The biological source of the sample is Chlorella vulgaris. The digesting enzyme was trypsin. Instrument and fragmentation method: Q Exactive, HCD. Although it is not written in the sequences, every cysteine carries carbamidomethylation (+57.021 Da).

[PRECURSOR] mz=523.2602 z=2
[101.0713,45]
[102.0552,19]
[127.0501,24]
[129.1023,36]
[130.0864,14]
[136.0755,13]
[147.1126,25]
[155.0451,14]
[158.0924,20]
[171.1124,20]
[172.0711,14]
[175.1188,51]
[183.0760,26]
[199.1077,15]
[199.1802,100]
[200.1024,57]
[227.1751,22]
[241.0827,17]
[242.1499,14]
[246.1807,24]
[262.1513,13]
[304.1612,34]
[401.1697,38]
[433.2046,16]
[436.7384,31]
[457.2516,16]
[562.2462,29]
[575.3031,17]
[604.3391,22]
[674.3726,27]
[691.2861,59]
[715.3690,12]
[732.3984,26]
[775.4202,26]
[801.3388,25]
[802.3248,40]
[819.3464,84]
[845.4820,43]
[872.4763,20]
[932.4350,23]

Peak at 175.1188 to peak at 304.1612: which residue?
Gap: 129.0424 | Match: glutamate (E) | Residue mass: 129.0426

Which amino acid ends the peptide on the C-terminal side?
Arginine, symbol R.

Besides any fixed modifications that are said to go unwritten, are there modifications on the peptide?
No modification to report.

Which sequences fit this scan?
LLQEEEER, 99%

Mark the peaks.
- 101.0713: imm(Q)
- 102.0552: imm(E)
- 158.0924: y1-NH3
- 175.1188: y1
- 199.1802: a2
- 227.1751: b2
- 242.1499: internal LQ
- 304.1612: y2
- 401.1697: y6-H2O^2+
- 433.2046: y3
- 562.2462: y4
- 691.2861: y5
- 801.3388: y6-H2O
- 802.3248: y6-NH3
- 819.3464: y6
- 932.4350: y7

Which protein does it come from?
Uncharacterized protein (D9Q98_006744, A0A9D4TKR6), residues 71 to 78.

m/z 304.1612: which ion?
m/z: 304.1612 | Ion: y2 | Description: the last 2 residues (ER), charge 1+

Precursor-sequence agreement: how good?
The error is -2.8 ppm relative to the theoretical m/z of 523.2617.